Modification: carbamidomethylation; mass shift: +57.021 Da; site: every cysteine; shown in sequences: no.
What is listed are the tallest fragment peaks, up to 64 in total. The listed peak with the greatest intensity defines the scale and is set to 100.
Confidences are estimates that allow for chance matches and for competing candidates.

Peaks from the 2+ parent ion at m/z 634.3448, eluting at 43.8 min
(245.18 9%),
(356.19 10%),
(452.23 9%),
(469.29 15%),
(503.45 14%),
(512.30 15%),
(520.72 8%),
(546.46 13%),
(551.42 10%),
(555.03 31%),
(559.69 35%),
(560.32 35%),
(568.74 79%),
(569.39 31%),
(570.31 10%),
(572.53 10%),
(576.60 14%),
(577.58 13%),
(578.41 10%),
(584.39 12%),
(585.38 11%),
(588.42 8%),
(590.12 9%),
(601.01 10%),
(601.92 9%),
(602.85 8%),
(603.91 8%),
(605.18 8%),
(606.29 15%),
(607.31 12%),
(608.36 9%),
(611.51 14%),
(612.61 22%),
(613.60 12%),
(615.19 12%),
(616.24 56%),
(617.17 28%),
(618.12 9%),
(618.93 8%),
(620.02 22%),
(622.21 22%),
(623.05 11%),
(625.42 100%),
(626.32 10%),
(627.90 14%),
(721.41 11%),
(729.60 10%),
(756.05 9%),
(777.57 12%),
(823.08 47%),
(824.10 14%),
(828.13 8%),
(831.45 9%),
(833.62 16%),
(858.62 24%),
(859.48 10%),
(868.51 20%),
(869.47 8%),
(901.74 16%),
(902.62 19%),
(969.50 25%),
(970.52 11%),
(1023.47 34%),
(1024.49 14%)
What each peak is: 245.18 [y2+], 356.19 [y3-NH3+], 520.72 [y10++], 568.74 [b12++], 584.39 [y6+], 625.42 [parent-H2O++], 721.41 [y7+], 868.51 [y8+], 869.47 [y8+ iso1], 969.50 [y9+], 970.52 [y9+ iso1], 1023.47 [b11+], 1024.49 [b11+ iso1]
Ranked matches:
  GGLATFHGPGQLL (0.99)
Modifications: none; Formula: C58H90N16O16; Calculated mass: 1266.6721 Da; Error: +2.3 ppm; Matched intensity: 30%; Bonds covered: 7 of 12; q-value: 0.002; Observed mass: 1266.675 Da; Order not shown by the fragments: G1-L3, G8-Q11

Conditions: Sample details: run type: standard; material: synthetic tryptic peptide pool. Acquisition: CID on Orbitrap Fusion ETD. Fragments were measured at unit resolution, so match them within 0.5 m/z. No biological sample was used; the peptides were synthesised.